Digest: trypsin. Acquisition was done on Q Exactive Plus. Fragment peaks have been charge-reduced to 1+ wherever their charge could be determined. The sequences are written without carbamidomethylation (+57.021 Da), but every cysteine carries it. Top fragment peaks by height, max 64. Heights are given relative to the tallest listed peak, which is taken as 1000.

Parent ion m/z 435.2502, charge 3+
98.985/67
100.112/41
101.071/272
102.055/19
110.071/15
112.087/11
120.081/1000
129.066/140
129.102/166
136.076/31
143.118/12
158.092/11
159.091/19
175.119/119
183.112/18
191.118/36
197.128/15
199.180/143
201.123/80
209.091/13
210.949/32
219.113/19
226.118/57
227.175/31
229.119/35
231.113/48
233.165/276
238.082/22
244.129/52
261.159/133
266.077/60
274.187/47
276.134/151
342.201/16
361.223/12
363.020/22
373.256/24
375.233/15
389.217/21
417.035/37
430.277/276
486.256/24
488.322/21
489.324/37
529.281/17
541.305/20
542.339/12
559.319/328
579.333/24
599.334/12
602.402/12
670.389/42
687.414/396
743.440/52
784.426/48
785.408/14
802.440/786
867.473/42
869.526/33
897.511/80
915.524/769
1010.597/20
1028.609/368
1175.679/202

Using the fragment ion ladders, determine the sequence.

Precursor m/z 435.2502, charge 3+, neutral mass 1302.729 Da.

With water plus a proton (19.018) as the starting point, the y ladder from the C-terminus reads:
y1 175.119: +156.101 = R
y2 274.187: +99.068 = V
y3 373.256: +99.069 = V
y4 430.277: +57.021 = G
y5 559.319: +129.042 = E
y6 687.414: +128.095 = K
y7 802.440: +115.026 = D
y8 915.524: +113.084 = L/I
y9 1028.609: +113.085 = L/I
y10 1175.679: +147.070 = F
Beyond the last y ion, up to the whole peptide (MH+): 128.06 = tentatively Q, or A + G, order unknown

Here is the b series, read from the N-terminus and starting from a proton (1.007):
b(n) 129.066: +128.059 = tentatively Q, or A + G, order unknown
b(n) 276.134: +147.068 = F
b(n) 389.217: +113.083 = L/I

Combined: <gap 128.059>FLLDKEGVVR. These steps give only the mass of each gap. I and L are not distinguished.

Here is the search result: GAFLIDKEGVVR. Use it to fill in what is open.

128.059 = GA (calculated 128.059)
Peptide mass: 1302.730 Da (calculated).

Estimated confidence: secure
Peaks accounted for: 120.081 [imm. F], 802.440 [y(7)], 915.524 [y(8)], 687.414 [y(6)], 1028.609 [y(9)], 559.319 [y(5)], 430.277 [y(4)], 233.165 [int. FL-CO], 101.071 [a(2)], 1175.679 [y(10)], 276.134 [b(3)], 199.180 [int. LI-CO], 129.066 [b(2)], 261.159 [int. FL], 175.119 [y(1)], 201.123 [int. ID-CO], 897.511 [y(8)-H2O], 244.129 [int. DK], 784.426 [y(7)-H2O], 274.187 [y(2)], 670.389 [y(6)-NH3], 191.118 [int. AF-CO], 229.119 [int. ID], 227.175 [int. LI], 486.256 [int. IDKE], 373.256 [y(3)], 579.333 [y(10)-H2O++], 389.217 [b(4)], 541.305 [y(5)-H2O], 1010.597 [y(9)-H2O], 219.113 [int. AF], 102.055 [imm. E], 342.201 [int. LID], 785.408 [y(7)-NH3], 361.223 [a(4)], 158.092 [y(1)-NH3], 112.087 [imm. R-NH3]